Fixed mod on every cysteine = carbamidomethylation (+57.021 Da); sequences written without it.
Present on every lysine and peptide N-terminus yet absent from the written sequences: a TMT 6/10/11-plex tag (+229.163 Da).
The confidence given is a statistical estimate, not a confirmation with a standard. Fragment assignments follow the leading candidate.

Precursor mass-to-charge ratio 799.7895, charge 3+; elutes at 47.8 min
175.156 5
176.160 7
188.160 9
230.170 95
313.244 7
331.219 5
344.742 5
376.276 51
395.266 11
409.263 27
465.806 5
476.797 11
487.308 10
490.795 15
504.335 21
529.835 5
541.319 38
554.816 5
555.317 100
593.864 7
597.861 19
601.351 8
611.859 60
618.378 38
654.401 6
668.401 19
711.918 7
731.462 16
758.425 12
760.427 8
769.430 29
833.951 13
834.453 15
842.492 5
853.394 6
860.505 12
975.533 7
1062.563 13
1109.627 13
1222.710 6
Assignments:
  376.28 y1
  504.34 y2
  618.38 y3
  731.46 y4
  860.51 y5
  975.53 y6
  1062.56 y7
  331.22 b1
  344.74 b2 2+
  409.26 b3 2+
  490.80 b4 2+
  1109.63 b5
  555.32 b5 2+
  1222.71 b6
  611.86 b6 2+
  668.40 b7 2+
  711.92 b8 2+
  769.43 b9 2+
  833.95 b10 2+
  487.31 y2-NH3
  601.35 y3-NH3
  842.49 y5-H2O
  760.43 b9-H2O 2+
  230.17 intact tag
  834.45 b10 2+ isotope
Match: TKEYELLSDELNQK
Est. probability: 0.99
Mods: only the fixed ones
Chemical formula: C98[13C]12H180N21[15N]3O34
Mass error: +2.5 ppm
From protein: Kinesin-1 heavy chain (Kif5b, Q61768)
Observed mass: 2396.347 Da

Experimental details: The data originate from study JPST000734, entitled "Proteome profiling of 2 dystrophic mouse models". Organism(s): Mus musculus. The sample: strain: C57BL/6 background; material: tibialis anterior muscle; health: mixed: healthy and Duchenne muscular dystrophy models; time: 16 weeks of age; multiplexed genotypes: wild type, mdx, mdx52 (3 mice each); fraction: IEF fraction 47. The protein sample was treated with trypsin for digestion. Instrument: Q Exactive, HCD.